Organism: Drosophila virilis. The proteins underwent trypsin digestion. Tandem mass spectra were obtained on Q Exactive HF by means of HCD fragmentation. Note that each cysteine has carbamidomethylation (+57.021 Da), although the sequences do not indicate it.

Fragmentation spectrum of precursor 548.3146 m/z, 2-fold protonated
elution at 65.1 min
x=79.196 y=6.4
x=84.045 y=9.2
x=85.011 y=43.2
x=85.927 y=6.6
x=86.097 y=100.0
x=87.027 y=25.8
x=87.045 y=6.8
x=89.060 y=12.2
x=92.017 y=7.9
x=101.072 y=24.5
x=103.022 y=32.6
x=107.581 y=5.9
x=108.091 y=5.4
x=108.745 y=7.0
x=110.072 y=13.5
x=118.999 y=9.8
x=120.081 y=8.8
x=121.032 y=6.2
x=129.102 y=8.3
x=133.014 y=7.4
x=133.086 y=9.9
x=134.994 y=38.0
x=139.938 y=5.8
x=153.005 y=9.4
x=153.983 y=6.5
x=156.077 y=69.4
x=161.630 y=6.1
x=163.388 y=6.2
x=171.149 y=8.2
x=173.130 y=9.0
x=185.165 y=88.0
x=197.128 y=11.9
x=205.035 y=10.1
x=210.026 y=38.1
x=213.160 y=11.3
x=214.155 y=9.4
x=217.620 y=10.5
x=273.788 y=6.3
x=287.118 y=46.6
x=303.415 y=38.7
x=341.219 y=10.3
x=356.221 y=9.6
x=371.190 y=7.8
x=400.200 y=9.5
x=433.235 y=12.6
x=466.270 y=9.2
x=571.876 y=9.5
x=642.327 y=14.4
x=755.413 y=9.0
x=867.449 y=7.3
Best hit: LVQLEILMH
P(correct): 0.99
PTMs: none | Formula: C50H86N12O13S | Matched intensity: 49% | Protein's organism: Drosophila virilis | Observed mass: 1094.615 Da
Marked peaks: 84.045 (imm(E-H2O)); 86.097 (imm(L/I)); 101.072 (imm(Q)); 110.072 (imm(H)); 156.077 (y1); 185.165 (a2); 213.160 (b2); 287.118 (y2); 341.219 (b3); 356.221 (internal LEI); 371.190 (internal QLE); 400.200 (y3); 433.235 (y7-H2O(2+)); 642.327 (y5); 755.413 (y6)